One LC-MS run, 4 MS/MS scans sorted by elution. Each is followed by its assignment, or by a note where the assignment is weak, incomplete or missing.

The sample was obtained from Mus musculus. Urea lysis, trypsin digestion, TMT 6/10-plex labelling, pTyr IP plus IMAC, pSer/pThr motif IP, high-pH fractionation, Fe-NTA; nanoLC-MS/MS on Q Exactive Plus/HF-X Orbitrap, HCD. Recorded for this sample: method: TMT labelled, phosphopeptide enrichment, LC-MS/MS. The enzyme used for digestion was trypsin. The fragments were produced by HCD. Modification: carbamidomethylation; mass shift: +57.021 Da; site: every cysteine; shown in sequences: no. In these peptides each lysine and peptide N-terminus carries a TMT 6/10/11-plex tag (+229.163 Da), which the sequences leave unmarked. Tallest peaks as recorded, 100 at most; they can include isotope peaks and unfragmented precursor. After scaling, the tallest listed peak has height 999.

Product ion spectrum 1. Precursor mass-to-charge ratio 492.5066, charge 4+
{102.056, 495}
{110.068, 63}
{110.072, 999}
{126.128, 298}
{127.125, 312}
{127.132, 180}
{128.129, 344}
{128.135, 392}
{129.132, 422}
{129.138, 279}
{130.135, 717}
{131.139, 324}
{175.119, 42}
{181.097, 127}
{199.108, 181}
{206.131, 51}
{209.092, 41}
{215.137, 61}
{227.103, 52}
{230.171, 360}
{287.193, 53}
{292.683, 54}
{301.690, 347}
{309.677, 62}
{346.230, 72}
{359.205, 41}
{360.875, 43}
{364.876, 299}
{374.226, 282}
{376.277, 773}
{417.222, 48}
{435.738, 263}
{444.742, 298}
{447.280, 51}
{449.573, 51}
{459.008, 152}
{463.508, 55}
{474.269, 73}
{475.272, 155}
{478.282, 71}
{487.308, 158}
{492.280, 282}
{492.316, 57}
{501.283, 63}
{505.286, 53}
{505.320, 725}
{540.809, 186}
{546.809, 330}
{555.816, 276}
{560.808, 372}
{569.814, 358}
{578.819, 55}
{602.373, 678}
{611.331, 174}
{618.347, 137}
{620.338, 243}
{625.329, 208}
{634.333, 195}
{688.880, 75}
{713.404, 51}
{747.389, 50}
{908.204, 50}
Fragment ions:
E immonium 102.06
H immonium 110.07
tag reporter 126.13
tag reporter 127.13
tag reporter 127.13
tag reporter 128.13
tag reporter 128.14
tag reporter 129.13
tag reporter 129.14
tag reporter 130.14
tag reporter 131.14
EP-28 internal 199.11
EP-18 internal 209.09
EP internal 227.10
intact tag 230.17
b_1 287.19
y_3-18^2 292.68
y_3^2 301.69
a_2 346.23
b_2 374.23
y_1 376.28
b_7-98^2 444.74
a_3 447.28
b_3 475.27
y_2-18 487.31
b_8-98^2 501.28
y_2 505.32
b_9-98^2 569.81
y_3 602.37
b_10-98^2 634.33
y_4-18 713.40
b_12-98^2 747.39
Best match: GSTS(ph)STRLHEPEK
Chance of being right: 0.40
Competing matches: GSTSS(ph)TRLHEPEK (confidence 0.35); GSTSST(ph)RLHEPEK (confidence 0.25)
These differ only in where the modification sits.

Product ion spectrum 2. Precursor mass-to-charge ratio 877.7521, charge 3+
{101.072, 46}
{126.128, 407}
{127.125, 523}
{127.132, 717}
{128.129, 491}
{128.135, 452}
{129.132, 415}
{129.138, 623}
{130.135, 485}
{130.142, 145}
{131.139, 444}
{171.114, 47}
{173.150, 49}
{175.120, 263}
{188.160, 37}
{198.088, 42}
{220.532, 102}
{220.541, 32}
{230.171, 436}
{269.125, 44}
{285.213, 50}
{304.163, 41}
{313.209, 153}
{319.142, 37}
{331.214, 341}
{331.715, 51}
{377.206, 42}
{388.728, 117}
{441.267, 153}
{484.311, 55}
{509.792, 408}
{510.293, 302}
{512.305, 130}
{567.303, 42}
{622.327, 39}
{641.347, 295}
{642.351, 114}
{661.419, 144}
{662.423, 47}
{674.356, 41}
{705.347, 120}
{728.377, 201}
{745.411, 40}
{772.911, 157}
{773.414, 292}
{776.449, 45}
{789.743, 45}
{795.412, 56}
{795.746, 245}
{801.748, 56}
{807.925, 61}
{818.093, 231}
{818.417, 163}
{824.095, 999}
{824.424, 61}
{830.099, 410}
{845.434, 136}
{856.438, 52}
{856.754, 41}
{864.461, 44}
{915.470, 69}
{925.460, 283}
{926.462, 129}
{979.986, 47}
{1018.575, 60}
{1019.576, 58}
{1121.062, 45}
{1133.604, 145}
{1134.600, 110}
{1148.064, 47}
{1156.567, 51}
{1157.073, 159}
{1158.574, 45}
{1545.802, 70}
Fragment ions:
Q immonium 101.07
tag reporter 126.13
tag reporter 127.13
tag reporter 127.13
tag reporter 128.13
tag reporter 128.14
tag reporter 129.13
tag reporter 129.14
tag reporter 130.14
tag reporter 130.14
tag reporter 131.14
y_1 175.12
intact tag 230.17
y_2 304.16
y_3^2 331.21
y_3^2 M+1 331.72
b_1 377.21
y_4^2 388.73
b_2-64 441.27
y_6^2 509.79
y_6^2 M+1 510.29
b_3-64 512.31
y_7^2 567.30
b_4-64 641.35
b_4-64 M+1 642.35
y_3 661.42
y_3 M+1 662.42
b_4 705.35
b_5-64 728.38
y_11^2 772.91
y_11^2 M+1 773.41
y_4 776.45
b_6-64 856.44
y_6 1018.58
y_6 M+1 1019.58
y_7 1133.60
y_7 M+1 1134.60
Best match: M(ox)QAESQS(ph)PTNVDLEDKER
Chance of being right: 0.55
Competing matches: M(ox)QAES(ph)QSPTNVDLEDKER (confidence 0.45)
These differ only in where the modification sits.
Organism: Mus musculus

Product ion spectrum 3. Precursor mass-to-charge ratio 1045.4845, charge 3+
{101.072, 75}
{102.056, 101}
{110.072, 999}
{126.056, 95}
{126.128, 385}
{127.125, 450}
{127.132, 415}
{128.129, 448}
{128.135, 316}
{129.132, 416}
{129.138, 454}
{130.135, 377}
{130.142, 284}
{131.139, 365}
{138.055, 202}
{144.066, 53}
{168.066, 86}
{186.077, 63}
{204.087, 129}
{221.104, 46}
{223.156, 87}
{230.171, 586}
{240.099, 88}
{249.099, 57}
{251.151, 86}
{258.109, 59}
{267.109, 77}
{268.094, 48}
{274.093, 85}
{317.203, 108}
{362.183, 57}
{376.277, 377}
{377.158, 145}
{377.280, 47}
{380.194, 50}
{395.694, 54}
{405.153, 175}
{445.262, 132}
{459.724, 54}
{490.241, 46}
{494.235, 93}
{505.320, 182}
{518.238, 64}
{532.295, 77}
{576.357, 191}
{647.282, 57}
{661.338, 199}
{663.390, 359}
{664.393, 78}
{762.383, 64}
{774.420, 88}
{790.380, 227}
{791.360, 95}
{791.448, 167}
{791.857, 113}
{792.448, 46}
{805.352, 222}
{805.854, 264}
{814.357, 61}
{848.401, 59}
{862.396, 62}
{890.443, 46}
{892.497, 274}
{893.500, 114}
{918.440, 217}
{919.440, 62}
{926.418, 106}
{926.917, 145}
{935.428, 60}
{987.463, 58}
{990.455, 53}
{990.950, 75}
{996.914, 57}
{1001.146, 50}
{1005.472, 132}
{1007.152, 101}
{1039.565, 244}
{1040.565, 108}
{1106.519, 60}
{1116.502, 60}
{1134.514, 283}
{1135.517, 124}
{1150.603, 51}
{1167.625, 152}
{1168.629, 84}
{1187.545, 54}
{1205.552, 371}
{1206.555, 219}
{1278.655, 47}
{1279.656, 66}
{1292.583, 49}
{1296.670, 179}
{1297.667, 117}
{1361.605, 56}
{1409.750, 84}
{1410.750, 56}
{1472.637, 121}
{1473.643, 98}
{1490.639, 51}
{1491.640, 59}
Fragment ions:
Q immonium 101.07
E immonium 102.06
H immonium 110.07
tag reporter 126.13
tag reporter 127.13
tag reporter 127.13
tag reporter 128.13
tag reporter 128.14
tag reporter 129.13
tag reporter 129.14
tag reporter 130.14
tag reporter 130.14
tag reporter 131.14
HL-28 internal 223.16
intact tag 230.17
EQ-18 internal 240.10
EH-18 internal 249.10
HL internal 251.15
EQ internal 258.11
EH internal 267.11
b_1 317.20
EHL-18 internal 362.18
y_1 376.28
y_1 M+1 377.28
EHL internal 380.19
b_2 445.26
y_2 505.32
b_3 532.30
y_3 576.36
b_4 661.34
y_4 663.39
y_4 M+1 664.39
a_5 762.38
y_5-17 774.42
b_5 790.38
y_5 791.45
y_5 M+1 792.45
b_13-98^2 814.36
a_6 890.44
y_6 892.50
y_6 M+1 893.50
b_6 918.44
b_6 M+1 919.44
b_15-98^2 935.43
b_7-18 987.46
b_7 1005.47
y_7 1039.57
y_7 M+1 1040.57
a_8 1106.52
b_8-18 1116.50
b_8 1134.51
b_8 M+1 1135.52
y_8-17 1150.60
y_8 1167.63
y_8 M+1 1168.63
b_9-18 1187.55
b_9 1205.55
b_9 M+1 1206.56
y_9-18 1278.66
y_9-18 M+1 1279.66
b_10 1292.58
y_9 1296.67
y_9 M+1 1297.67
b_11-98 1361.61
y_10 1409.75
y_10 M+1 1410.75
b_12-98 1490.64
b_12-98 M+1 1491.64
Best match: SQSEEQSEASS(ph)EHLEQFTQSAEK
Chance of being right: 0.95
Competing matches: none
Chemical formula: C121[13C]8H203N32[15N]2O54P
Calculated mass: 3133.4131 Da
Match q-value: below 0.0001
Organism: Mus musculus

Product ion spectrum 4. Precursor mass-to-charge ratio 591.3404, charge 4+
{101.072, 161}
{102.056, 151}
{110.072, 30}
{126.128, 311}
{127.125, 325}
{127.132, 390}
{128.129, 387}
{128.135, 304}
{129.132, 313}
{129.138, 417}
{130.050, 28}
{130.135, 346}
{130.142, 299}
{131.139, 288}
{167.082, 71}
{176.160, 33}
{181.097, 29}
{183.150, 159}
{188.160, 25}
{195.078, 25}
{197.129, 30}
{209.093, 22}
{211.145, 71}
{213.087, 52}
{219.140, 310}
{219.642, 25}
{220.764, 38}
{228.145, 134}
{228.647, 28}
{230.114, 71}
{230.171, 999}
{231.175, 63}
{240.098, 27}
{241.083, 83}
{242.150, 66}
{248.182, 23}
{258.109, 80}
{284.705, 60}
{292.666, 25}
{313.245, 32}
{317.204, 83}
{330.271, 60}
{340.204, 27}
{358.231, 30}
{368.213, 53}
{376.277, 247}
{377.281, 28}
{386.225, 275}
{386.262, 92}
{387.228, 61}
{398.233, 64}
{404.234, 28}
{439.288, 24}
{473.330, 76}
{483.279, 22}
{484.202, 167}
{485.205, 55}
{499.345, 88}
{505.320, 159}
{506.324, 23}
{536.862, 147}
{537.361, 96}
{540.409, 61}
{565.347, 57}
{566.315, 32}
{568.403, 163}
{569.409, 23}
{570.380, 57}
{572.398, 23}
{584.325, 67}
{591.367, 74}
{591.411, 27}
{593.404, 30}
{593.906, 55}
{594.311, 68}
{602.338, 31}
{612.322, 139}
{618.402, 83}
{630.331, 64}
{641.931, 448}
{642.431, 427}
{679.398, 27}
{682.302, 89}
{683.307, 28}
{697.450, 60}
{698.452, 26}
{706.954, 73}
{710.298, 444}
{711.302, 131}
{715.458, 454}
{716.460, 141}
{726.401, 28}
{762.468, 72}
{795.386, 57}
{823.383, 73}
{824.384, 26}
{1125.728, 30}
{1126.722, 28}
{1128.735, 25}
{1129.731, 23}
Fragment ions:
Q immonium 101.07
E immonium 102.06
tag reporter 126.13
tag reporter 127.13
tag reporter 127.13
tag reporter 128.13
tag reporter 128.14
tag reporter 129.13
tag reporter 129.14
tag reporter 130.14
tag reporter 130.14
tag reporter 131.14
intact tag 230.17
intact tag M+1 231.18
b_1 317.20
y_4^2 358.23
y_1 376.28
y_1 M+1 377.28
b_2-98 386.23
b_2-98 M+1 387.23
b_3-98 483.28
b_2 484.20
b_2 M+1 485.21
y_2 505.32
y_2 M+1 506.32
y_5^2 536.86
y_5^2 M+1 537.36
PIK internal 568.40
PIK internal M+1 569.41
y_6^2 593.40
b_4-98 612.32
y_3 618.40
y_7^2 641.93
y_7^2 M+1 642.43
a_4 682.30
a_4 M+1 683.31
y_4-18 697.45
y_4-18 M+1 698.45
b_4 710.30
b_4 M+1 711.30
y_4 715.46
y_4 M+1 716.46
a_5 795.39
b_5 823.38
b_5 M+1 824.38
Best match: SS(ph)PEIQEPIKPLEK
Chance of being right: 0.99
Competing matches: none
Chemical formula: C95[13C]12H180N20[15N]3O33P
Calculated mass: 2361.3165 Da
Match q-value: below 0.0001
Organism: Mus musculus